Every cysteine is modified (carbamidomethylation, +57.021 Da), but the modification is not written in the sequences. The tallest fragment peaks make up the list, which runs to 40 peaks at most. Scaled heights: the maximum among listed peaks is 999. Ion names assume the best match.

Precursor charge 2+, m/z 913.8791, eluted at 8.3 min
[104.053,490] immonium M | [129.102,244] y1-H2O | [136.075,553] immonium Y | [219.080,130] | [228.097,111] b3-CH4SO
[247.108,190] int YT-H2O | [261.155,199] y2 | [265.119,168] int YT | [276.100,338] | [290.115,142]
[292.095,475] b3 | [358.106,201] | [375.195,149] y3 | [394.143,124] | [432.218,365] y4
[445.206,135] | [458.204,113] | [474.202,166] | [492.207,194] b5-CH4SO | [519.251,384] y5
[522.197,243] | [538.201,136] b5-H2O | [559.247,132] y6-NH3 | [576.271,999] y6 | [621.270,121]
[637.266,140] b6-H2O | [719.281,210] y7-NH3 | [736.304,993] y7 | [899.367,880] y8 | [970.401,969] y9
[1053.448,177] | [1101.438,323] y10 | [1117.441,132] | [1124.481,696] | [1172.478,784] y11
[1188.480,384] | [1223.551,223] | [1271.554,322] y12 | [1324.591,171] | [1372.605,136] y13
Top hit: SGM[+15.9949]YTVAMAYCGSGNNK
Est. probability: 99%
Mods: oxidation on M3
Formula: C74H115N21O27S3
Calculated monoisotopic mass: 1825.7433 Da
Mass error: +0.2 ppm
Intensity explained: 73%
Backbone bonds with an ion: 13 of 16
Measured neutral mass: 1825.744 Da

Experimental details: Proteins were cut into peptides with trypsin. Source instrument: Orbitrap Fusion Lumos.